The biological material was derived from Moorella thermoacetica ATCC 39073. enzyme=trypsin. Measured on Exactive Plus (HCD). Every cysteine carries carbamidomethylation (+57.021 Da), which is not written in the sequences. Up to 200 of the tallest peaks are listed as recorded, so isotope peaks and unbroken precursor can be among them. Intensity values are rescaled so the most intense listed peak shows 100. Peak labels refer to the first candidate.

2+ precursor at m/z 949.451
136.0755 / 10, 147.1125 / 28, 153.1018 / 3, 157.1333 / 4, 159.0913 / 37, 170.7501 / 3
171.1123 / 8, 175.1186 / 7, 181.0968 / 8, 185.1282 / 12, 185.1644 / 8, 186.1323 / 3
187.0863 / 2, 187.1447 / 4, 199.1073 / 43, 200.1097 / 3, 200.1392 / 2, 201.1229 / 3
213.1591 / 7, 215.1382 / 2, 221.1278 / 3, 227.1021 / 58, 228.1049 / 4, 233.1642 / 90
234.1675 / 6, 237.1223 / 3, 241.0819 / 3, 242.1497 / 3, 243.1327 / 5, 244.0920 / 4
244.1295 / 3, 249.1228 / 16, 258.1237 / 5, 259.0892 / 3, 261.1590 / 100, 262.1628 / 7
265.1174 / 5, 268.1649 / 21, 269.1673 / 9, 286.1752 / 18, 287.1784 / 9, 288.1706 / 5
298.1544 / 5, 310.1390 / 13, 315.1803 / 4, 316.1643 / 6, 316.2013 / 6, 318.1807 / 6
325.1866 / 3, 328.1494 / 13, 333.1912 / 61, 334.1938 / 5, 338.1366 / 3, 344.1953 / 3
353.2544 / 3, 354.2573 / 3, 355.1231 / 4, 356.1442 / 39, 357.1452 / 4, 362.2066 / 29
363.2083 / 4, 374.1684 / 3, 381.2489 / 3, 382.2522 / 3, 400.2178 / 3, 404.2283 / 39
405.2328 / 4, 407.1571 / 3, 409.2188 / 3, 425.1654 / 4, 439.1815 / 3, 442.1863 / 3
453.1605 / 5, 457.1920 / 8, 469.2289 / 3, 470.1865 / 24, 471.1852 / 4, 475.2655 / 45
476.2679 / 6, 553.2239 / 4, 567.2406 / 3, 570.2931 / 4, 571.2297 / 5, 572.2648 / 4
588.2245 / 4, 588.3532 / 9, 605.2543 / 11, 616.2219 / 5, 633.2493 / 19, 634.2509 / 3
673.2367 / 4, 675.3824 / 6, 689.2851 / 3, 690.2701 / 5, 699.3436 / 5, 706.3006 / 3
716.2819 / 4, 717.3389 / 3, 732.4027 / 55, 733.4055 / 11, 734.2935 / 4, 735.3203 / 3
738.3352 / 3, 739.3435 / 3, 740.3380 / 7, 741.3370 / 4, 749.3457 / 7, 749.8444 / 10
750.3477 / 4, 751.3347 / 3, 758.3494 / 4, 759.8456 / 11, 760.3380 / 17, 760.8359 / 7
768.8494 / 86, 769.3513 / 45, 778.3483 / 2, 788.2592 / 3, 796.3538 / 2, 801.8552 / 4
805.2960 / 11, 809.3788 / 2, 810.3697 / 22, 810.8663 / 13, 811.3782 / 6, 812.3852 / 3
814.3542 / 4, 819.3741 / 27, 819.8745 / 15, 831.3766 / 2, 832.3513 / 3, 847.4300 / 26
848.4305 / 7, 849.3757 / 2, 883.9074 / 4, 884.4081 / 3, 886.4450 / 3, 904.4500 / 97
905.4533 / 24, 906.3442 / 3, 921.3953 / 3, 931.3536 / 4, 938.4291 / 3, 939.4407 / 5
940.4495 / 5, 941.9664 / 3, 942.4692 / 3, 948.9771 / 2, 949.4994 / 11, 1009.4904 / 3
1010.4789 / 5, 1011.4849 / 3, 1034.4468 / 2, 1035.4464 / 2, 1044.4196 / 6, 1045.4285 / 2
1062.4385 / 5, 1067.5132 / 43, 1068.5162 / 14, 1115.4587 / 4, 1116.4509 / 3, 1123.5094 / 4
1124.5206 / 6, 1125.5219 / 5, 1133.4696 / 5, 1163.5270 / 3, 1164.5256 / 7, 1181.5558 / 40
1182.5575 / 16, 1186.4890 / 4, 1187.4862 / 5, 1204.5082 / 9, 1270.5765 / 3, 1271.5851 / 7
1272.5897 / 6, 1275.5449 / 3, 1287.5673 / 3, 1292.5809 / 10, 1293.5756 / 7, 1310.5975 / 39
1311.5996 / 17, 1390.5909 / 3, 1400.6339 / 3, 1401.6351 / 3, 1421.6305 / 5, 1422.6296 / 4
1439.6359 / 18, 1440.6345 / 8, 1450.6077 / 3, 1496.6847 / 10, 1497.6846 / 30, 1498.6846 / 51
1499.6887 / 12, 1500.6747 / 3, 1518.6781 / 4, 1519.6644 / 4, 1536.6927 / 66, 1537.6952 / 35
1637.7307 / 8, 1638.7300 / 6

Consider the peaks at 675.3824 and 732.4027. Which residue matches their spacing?
That is a gap of 57.0203, so it matches glycine (G) (residue mass 57.0215).

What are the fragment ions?
147.1125 y1 +K; 333.1912 y2 +W; 404.2283 y3 +A; 475.2655 y4 +A; 588.3532 y5 +I; 675.3824 y6 +S; 732.4027 y7 +G; 847.4300 y8 +D; 904.4500 y9 +G; 1067.5132 y10 +Y; 1181.5558 y11 +N; 1310.5975 y12 +E; 1439.6359 y13 +E; 1536.6927 y14 +P; 768.8494 y14^2; 1637.7307 y15 +T; 819.3741 y15^2; 261.1590 b2 +LF; 362.2066 b3 +T; 717.3389 b6 +PEE; 315.1803 y2-H2O; 316.1643 y2-NH3; 886.4450 y9-H2O; 1164.5256 y11-NH3; 1292.5809 y12-H2O; 1421.6305 y13-H2O; 1518.6781 y14-H2O; 759.8456 y14-H2O^2; 760.3380 y14-NH3^2; 810.3697 y15-H2O^2; 883.9074 y16-H2O^2; 344.1953 b3-H2O; 570.2931 b5-H2O; 814.3542 b7-NH3; 1034.4468 b9-NH3; 233.1642 a2; 940.4495 prec-H2O^2; 157.1333 internal IA-CO; 171.1123 internal TP-CO; 181.0968 internal TP-H2O; 185.1282 internal IA; 199.1073 internal TP; 201.1229 internal SI; 221.1278 internal FT-CO; 227.1021 internal PE; 244.0920 internal EN; 249.1228 internal FT; 258.1237 internal AW; 310.1390 internal TPE-H2O; 328.1494 internal TPE; 338.1366 internal PEE-H2O; 356.1442 internal PEE; 407.1571 internal ENY; 457.1920 internal TPEE; 470.1865 internal PEEN; 633.2493 internal PEENY; 690.2701 internal PEENYG; 136.0755 Y immonium; 159.0913 W immonium; 186.1323 internal IA isotope; 200.1097 internal TP isotope; 228.1049 internal PE isotope; 234.1675 a2 isotope; 262.1628 b2 isotope; 334.1938 y2 isotope; 357.1452 internal PEE isotope; 363.2083 b3 isotope; 405.2328 y3 isotope; 471.1852 internal PEEN isotope; 476.2679 y4 isotope; 634.2509 internal PEENY isotope; 733.4055 y7 isotope; 760.8359 y14-NH3^2 isotope; 769.3513 y14^2 isotope; 810.8663 y15-H2O^2 isotope; 819.8745 y15^2 isotope; 848.4305 y8 isotope; 884.4081 y16-H2O^2 isotope; 905.4533 y9 isotope; 1035.4464 b9-NH3 isotope; 1068.5162 y10 isotope; 1182.5575 y11 isotope; 1293.5756 y12-H2O isotope; 1311.5996 y12 isotope; 1422.6296 y13-H2O isotope; 1440.6345 y13 isotope; 1537.6952 y14 isotope; 1638.7300 y15 isotope

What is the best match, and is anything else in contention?
LFTPEENYGDGSIAAWK (confidence 99%)